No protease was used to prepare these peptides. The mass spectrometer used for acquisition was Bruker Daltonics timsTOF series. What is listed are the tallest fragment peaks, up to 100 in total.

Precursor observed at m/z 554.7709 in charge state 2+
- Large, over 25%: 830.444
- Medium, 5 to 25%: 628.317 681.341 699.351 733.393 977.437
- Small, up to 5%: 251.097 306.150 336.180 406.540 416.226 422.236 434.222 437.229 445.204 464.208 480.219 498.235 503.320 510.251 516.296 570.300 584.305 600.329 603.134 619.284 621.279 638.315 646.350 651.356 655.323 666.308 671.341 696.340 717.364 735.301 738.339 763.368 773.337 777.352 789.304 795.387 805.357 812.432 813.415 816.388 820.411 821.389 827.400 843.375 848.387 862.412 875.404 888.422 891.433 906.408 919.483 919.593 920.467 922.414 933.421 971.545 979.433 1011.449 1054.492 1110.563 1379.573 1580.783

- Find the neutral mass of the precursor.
  (m/z − 1.00728) × 2 = 1107.527 Da.

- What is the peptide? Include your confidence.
  DYPSRWTAI (very strong)

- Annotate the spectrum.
  y6 733.393, y7 +P 830.444, b5 619.284, b6 +W 805.357, b7 +T 906.408, b8 +A 977.437, y7-H2O 812.432, y7-NH3 813.415, b8-H2O++ 480.219, a2 251.097, a6 777.352, int PSRWT 628.317, int PSRWTA 699.351

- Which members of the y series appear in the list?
  y6 and y7.

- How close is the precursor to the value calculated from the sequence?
  The deviation from the calculated m/z of 554.7747 is -6.9 ppm.

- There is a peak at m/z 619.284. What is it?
  Ion b5 is the peak at m/z 619.284: the first 5 residues (DYPSR), charge 1+.